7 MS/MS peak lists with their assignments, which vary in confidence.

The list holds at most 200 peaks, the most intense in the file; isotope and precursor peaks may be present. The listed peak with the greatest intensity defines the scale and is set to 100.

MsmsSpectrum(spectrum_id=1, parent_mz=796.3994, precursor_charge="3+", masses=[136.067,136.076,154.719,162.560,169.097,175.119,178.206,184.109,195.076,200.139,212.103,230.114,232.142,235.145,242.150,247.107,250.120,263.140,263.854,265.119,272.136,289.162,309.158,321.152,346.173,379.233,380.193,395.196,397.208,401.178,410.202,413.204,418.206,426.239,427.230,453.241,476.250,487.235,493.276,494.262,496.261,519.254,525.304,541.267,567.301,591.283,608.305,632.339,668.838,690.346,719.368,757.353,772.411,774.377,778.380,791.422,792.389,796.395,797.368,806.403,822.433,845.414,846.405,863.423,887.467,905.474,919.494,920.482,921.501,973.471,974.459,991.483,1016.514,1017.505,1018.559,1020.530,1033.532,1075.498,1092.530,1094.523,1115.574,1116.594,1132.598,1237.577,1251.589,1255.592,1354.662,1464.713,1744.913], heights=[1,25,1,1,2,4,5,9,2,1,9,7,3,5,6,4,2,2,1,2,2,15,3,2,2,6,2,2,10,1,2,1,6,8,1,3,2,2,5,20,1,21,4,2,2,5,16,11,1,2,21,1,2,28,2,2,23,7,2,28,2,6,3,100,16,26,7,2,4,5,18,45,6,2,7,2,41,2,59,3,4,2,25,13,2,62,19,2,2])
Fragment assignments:
175.119	y(1)
232.142	y(2)
289.162	y(3)
418.206	y(4)
519.254	y(5)
632.339	y(6)
719.368	y(7)
806.403	y(8)
863.423	y(9)
991.483	y(10)
1092.530	y(11)
1255.592	y(12)
1354.662	y(13)
212.103	b(2)
309.158	b(3)
380.193	b(4)
493.276	b(5)
608.305	b(6)
792.389	b(8)
905.474	b(9)
1033.532	b(10)
1132.598	b(11)
272.136	y(3)-NH3
401.178	y(4)-NH3
845.414	y(9)-H2O
973.471	y(10)-H2O
974.459	y(10)-NH3
487.235	y(10)-H2O²⁺
1075.498	y(11)-NH3
1237.577	y(12)-H2O
1464.713	y(14)-H2O
195.076	b(2)-NH3
476.250	b(5)-NH3
591.283	b(6)-NH3
774.377	b(8)-H2O
887.467	b(9)-H2O
1016.514	b(10)-NH3
1115.574	b(11)-NH3
184.109	a(2)
169.097	int. PA
230.114	int. TQ
235.145	int. VY-CO
242.150	int. LQ
247.107	int. YT-H2O
263.140	int. VY
265.119	int. YT
379.233	int. PPAL
397.208	int. PALD
413.204	int. LDPS
494.262	int. PPALD
525.304	int. PSLQV
136.076	immonium Y
Peptide matches: {"NPPALDPSLQVYTQGSSLTEGGR": "confident, 98%"}
PTMs: none
Elemental formula: C102H163N29O37
Theoretical neutral mass: 2386.1765 Da
Error: -0.0 ppm
Species: Trichoplusia ni

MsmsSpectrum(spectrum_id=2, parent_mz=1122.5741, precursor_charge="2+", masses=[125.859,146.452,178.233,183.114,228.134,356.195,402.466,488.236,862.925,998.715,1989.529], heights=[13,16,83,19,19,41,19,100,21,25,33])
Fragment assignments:
488.236	y(4)
228.134	b(2)
356.195	b(3)
Peptide matches: {"QVQLPDNEVTLAAYTIPDEK": "tentative, 60%"}

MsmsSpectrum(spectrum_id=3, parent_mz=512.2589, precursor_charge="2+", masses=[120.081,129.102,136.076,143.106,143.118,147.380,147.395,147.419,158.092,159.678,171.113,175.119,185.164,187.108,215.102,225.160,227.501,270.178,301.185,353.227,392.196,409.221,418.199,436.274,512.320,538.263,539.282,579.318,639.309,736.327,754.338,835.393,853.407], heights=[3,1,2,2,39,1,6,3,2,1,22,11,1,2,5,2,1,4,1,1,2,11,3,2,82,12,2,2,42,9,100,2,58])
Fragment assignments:
175.119	y(1)
409.221	y(3)
538.263	y(4)
639.309	y(5)
754.338	y(6)
853.407	y(7)
171.113	b(2)
158.092	y(1)-NH3
392.196	y(3)-NH3
736.327	y(6)-H2O
835.393	y(7)-H2O
418.199	y(7)-H2O²⁺
143.118	a(2)
187.108	int. VD-CO
215.102	int. VD
136.076	immonium Y
Peptide matches: {"GLVDTEYAR": "confident, 99%"}
PTMs: none
Elemental formula: C44H70N12O16
Theoretical neutral mass: 1022.5033 Da
Error: -0.0 ppm

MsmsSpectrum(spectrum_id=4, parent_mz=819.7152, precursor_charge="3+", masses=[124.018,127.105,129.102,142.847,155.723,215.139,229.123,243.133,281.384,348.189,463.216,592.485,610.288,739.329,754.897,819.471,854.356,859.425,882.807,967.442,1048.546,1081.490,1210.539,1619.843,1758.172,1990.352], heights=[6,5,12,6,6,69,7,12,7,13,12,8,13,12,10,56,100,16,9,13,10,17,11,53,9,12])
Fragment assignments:
348.189	y(3)
463.216	y(4)
610.288	y(5)
739.329	y(6)
854.356	y(7)
967.442	y(8)
1081.490	y(9)
243.133	b(2)
129.102	y(1)-H2O
859.425	b(7)-H2O
215.139	a(2)
Peptide matches: {"EILDKYDLEQENLDEFDNSK": "fairly confident, 90%"}
PTMs: none
Elemental formula: C106H161N25O42
Theoretical neutral mass: 2456.1231 Da
Error: +0.3 ppm
Species: Trichoplusia ni

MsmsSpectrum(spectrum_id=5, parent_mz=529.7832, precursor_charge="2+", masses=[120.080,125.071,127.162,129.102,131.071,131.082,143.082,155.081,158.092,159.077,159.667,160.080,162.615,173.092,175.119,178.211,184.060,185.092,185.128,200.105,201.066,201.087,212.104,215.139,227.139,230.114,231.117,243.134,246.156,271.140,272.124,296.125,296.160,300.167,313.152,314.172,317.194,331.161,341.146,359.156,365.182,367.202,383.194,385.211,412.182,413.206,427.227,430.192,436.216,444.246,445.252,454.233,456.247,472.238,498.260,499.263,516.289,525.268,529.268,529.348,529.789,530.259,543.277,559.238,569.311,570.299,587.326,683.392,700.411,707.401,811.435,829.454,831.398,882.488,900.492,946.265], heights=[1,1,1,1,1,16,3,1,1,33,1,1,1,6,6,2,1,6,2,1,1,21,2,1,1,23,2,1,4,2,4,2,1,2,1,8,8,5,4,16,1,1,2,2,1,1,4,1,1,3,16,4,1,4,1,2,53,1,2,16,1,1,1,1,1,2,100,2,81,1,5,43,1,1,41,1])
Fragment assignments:
175.119	y(1)
246.156	y(2)
317.194	y(3)
445.252	y(4)
516.289	y(5)
587.326	y(6)
700.411	y(7)
829.454	y(8)
900.492	y(9)
159.077	b(2)
230.114	b(3)
359.156	b(4)
472.238	b(5)
543.277	b(6)
158.092	y(1)-NH3
300.167	y(3)-NH3
499.263	y(5)-NH3
570.299	y(6)-NH3
882.488	y(9)-H2O
212.104	b(3)-H2O
341.146	b(4)-H2O
454.233	b(5)-H2O
525.268	b(6)-H2O
131.082	a(2)
331.161	a(4)
444.246	a(5)
143.082	int. AA
173.092	int. AE-CO
185.128	int. LA
200.105	int. AQ
201.087	int. AE
215.139	int. EL-CO
243.134	int. EL
271.140	int. AAQ
272.124	int. AAE
296.160	int. AEL-H2O
314.172	int. AEL
385.211	int. AAEL
160.080	b(2) iso1
231.117	b(3) iso1
Peptide matches: {"SAAELAAQAAR": "confident, 99%"}
PTMs: none
Elemental formula: C43H75N15O16
Theoretical neutral mass: 1057.5516 Da
Error: +0.2 ppm
Species: Trichoplusia ni

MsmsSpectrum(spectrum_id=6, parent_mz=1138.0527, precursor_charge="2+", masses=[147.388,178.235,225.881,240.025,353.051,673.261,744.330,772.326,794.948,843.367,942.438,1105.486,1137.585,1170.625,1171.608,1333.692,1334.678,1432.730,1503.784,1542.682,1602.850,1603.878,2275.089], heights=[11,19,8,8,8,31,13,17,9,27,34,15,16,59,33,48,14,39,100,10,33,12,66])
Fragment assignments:
1170.625	y(10)
1333.692	y(11)
1432.730	y(12)
1503.784	y(13)
1602.850	y(14)
673.261	b(6)
772.326	b(7)
843.367	b(8)
942.438	b(9)
1105.486	b(10)
744.330	a(7)
Peptide matches: {"YEAGDHVAVYPINDTNLVER": "fairly confident, 90%"}
PTMs: none
Elemental formula: C100H151N27O34
Theoretical neutral mass: 2274.0917 Da
Error: -0.4 ppm
Species: Trichoplusia ni

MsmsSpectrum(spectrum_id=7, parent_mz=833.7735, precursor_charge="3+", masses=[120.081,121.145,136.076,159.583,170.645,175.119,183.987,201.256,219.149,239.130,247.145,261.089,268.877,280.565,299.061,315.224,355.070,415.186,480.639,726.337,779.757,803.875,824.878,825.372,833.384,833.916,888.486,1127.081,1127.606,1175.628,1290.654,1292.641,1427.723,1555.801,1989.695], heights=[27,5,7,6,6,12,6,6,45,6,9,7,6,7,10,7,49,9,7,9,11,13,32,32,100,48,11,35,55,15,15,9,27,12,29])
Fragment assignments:
175.119	y(1)
888.486	y(7)
1175.628	y(10)
1290.654	y(11)
1427.723	y(12)
1555.801	y(13)
1127.081	y(20)²⁺
247.145	b(2)
219.149	a(2)
415.186	int. DAEV
120.081	immonium F
Peptide matches: {"FVGIDAEVIKHDSSITEEQLLR": "fairly confident, 90%"}
PTMs: none
Elemental formula: C110H179N29O37
Theoretical neutral mass: 2498.3017 Da
Error: -1.2 ppm
Species: Trichoplusia ni

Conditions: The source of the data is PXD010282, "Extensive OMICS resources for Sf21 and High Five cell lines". Species listed for the study: Spodoptera frugiperda and Trichoplusia ni. Peptides were produced with trypsin as the protease. These are deconvoluted peaks, so an ion of higher charge, the precursor included, can appear at its 1+ m/z.